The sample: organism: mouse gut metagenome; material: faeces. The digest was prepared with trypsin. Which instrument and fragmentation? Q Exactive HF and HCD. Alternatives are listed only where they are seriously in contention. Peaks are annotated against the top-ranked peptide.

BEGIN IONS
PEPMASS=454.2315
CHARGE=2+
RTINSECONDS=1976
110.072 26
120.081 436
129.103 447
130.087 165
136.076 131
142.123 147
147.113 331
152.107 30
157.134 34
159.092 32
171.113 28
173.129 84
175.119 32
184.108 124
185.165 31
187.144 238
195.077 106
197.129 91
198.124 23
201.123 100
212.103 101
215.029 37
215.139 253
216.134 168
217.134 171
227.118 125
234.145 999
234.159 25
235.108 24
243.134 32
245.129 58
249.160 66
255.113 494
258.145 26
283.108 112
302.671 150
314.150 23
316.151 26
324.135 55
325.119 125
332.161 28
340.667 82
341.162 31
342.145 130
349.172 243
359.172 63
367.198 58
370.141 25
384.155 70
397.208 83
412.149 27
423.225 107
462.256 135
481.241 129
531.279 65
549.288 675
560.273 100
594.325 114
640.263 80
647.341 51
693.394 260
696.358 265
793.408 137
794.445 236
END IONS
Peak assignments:
y1 +K: 147.11
y2 +S: 234.15
y3 +D: 349.17
y4 +L: 462.26
y5 +S: 549.29
y6 +F: 696.36
y7 +P: 793.41
y7²⁺: 397.21
b2 +NP: 212.10
b3 +F: 359.17
y1-H2O: 129.10
y1-NH3: 130.09
y2-H2O: 216.13
y5-H2O: 531.28
b2-NH3: 195.08
b3-H2O: 341.16
b3-NH3: 342.15
a2: 184.11
int SL-CO: 173.13
int SL: 201.12
int PF-CO: 217.13
int FS: 235.11
int PF: 245.13
int PFS-H2O: 314.15
int SLD: 316.15
int PFS: 332.16
int PFSLD: 560.27
imm. F: 120.08
Match: NPFSLDSK, probability 99%
Formula: C40H62N10O14 | Mass error: +4.1 ppm | Explained intensity: 60% | Cleavages seen: 7 of 7 | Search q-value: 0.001 | Observed mass: 906.448 Da